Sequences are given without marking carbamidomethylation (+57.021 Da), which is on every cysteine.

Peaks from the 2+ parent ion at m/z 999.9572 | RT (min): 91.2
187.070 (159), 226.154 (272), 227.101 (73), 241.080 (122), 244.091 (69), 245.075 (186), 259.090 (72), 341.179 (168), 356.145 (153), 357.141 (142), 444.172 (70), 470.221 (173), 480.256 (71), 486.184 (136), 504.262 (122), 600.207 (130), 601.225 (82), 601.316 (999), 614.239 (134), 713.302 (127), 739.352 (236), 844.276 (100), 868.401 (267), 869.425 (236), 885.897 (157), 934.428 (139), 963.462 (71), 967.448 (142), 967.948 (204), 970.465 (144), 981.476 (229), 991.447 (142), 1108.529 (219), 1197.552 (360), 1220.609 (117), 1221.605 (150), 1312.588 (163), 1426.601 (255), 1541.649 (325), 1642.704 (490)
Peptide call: DLKTDNDSEIECVASFR (confidence 99%)
Chemical formula: C82H131N23O33S | Theoretical neutral mass: 1997.9000 Da | Intensity explained: 36% | Cleavages seen: 10 of 16 | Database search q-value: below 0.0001 | Observed mass: 1997.900 Da | Order not fixed by the main ion series: D1-L2, S8-E9, C12-V13, A14-R17
Fragment assignments: 480.256 y(4) | 739.352 y(6) | 868.401 y(7) | 885.897 y(15) 2+ | 963.462 y(8)-H2O | 981.476 y(8) | 991.447 prec-NH3 2+ | 1197.552 y(10) | 1312.588 y(11) | 1426.601 y(12) | 1541.649 y(13) | 1642.704 y(14)

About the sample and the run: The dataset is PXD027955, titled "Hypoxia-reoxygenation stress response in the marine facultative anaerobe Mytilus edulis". The sample derives from Mytilus edulis. Recorded for this sample: material: digestive gland mitochondria; extract: phosphoprotein enrichment; treatment: hypoxia-reoxygenation (10 min anoxia, 15 min reoxygenation). The peptides come from proteins digested with trypsin. MS used: Q Exactive.